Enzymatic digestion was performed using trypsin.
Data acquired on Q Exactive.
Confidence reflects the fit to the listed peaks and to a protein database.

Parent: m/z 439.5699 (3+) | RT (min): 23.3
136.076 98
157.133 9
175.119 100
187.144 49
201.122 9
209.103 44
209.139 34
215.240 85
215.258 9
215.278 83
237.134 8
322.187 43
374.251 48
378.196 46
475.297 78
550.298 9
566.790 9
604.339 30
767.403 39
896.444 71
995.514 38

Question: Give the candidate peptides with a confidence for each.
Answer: IAHVEYETAKR (confidence 0.99)

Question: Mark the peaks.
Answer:
immonium Y: 136.076
a2: 157.133
y1: 175.119
int(AH): 209.103
int(HV-CO): 209.139
int(HV): 237.134
b3: 322.187
y3: 374.251
y9^3: 378.196
y4: 475.297
b5: 550.298
y9^2: 566.790
y5: 604.339
y6: 767.403
y7: 896.444
y8: 995.514